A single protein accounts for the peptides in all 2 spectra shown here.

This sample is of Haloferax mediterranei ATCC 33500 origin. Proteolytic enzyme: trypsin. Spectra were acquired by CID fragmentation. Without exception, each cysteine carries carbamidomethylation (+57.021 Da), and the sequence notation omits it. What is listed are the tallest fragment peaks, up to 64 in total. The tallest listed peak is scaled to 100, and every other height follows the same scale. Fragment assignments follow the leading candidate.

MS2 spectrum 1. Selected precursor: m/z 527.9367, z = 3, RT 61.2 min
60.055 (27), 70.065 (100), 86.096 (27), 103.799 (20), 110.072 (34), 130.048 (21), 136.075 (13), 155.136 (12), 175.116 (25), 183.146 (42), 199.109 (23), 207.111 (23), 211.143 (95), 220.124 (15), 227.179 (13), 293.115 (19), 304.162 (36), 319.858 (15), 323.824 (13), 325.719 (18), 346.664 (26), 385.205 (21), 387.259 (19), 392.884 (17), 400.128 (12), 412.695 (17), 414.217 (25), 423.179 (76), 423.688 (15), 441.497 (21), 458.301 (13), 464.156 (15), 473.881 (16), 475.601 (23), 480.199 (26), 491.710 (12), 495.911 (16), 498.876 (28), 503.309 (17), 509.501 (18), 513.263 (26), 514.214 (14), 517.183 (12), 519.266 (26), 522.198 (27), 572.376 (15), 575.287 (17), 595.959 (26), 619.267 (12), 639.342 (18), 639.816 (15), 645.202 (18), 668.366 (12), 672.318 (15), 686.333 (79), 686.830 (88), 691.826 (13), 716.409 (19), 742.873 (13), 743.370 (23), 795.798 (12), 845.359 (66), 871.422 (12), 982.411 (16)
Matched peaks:
175.116,y1
304.162,y2
619.267,y5
845.359,y7
423.179,y7++
982.411,y8
491.710,y8++
686.333,y11++
742.873,y12++
211.143,b2
575.287,b10++
639.816,b11++
183.146,a2
70.065,P immonium
86.096,L/I immonium
110.072,H immonium
136.075,Y immonium
686.830,y11++ iso1
743.370,y12++ iso1
Ranking:
1. PLLYLHPEDAEER, 99%

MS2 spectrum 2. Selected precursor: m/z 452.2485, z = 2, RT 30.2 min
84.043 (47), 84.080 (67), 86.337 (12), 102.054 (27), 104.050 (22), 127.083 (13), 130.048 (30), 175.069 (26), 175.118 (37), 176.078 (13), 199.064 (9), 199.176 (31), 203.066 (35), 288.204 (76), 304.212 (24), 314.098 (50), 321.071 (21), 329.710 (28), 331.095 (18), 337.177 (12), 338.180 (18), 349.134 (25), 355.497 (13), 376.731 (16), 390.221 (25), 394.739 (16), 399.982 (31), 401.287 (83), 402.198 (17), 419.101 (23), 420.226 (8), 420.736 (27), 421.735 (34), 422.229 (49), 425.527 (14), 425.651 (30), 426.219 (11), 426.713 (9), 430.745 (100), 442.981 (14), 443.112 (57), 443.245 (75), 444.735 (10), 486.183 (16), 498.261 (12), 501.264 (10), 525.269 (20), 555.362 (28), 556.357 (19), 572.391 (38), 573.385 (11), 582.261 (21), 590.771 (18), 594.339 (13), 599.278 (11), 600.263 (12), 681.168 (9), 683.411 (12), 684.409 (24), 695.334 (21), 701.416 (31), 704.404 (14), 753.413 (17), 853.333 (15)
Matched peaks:
175.118,y1
288.204,y2
401.287,y3
572.391,y4
394.739,y6++
203.066,b2
555.362,y4-NH3
683.411,y5-H2O
684.409,y5-NH3
314.098,b3-H2O
486.183,b4-NH3
599.278,b5-NH3
175.069,a2
443.245,precursor-H2O++
501.264,int(SEK[Carbamyl]L)
102.054,E immonium
Ranking:
1. DSEK[Carbamyl]LLR, 90%

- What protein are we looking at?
  Respiratory nitrate reductase subunit alpha (narG, I3R9M9).

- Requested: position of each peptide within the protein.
  DSEKLLR (859-865), PLLYLHPEDAEER (871-883).

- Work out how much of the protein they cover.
  20/984 residues (2%).